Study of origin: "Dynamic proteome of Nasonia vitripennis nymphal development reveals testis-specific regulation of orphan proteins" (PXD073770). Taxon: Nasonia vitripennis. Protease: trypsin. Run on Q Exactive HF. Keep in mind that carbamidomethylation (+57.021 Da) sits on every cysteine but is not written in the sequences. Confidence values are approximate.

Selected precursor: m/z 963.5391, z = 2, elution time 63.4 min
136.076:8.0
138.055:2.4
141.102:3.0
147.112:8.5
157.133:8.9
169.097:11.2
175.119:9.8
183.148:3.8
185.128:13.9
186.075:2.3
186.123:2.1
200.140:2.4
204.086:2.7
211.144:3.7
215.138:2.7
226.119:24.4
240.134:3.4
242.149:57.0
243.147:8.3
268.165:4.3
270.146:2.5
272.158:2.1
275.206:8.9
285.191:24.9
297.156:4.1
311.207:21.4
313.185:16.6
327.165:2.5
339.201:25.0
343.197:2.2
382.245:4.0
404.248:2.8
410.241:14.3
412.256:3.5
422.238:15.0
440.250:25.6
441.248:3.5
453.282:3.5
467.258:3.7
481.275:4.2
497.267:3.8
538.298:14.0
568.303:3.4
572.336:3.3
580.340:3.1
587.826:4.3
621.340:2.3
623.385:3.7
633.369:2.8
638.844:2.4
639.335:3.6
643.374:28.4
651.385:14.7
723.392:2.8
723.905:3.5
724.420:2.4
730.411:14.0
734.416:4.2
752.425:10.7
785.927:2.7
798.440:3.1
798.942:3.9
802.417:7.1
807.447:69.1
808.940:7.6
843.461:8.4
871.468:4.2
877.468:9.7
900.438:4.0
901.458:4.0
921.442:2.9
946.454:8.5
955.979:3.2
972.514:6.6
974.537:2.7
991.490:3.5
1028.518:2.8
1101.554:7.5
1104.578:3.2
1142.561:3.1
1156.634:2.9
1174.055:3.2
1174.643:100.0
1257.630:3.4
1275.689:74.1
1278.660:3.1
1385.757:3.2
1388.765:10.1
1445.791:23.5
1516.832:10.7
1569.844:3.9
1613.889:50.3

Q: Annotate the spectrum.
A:
m/z 1174.643: y11
m/z 1275.689: y12
m/z 807.447: y16++
m/z 242.149: b3
m/z 1613.889: y16
m/z 643.374: y6
m/z 440.250: int. PAGIT
m/z 339.201: int. LGAP
m/z 285.191: a4
m/z 226.119: int. GAP
m/z 1445.791: y14
m/z 313.185: b4
m/z 651.385: b8
m/z 410.241: b5
m/z 730.411: y7
m/z 538.298: b7
m/z 185.128: b2
m/z 169.097: int. AP
m/z 752.425: b9
m/z 1516.832: y15
m/z 1388.765: y13
m/z 877.468: y8
m/z 157.133: a2
m/z 275.206: y2
m/z 147.112: y1
m/z 587.826: y11++
m/z 734.416: b9-H2O
m/z 871.468: y18++
m/z 481.275: b6
m/z 297.156: int. GAPA
m/z 382.245: a5
m/z 798.942: y16-NH3++
m/z 497.267: int. PAAEK
m/z 183.148: int. PI-CO
m/z 623.385: a8
m/z 211.144: int. PI
m/z 453.282: a6
m/z 240.134: int. APA
m/z 798.440: y16-H2O++
m/z 141.102: int. AP-CO
m/z 1156.634: y11-H2O
m/z 723.392: y14++
m/z 633.369: b8-H2O
m/z 404.248: y3
m/z 215.138: int. IT
m/z 327.165: int. SPAA
m/z 343.197: int. AGIT
m/z 272.158: int. GIT

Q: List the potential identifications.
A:
1. ALGAPAGITPISFSPAAEKK 0.99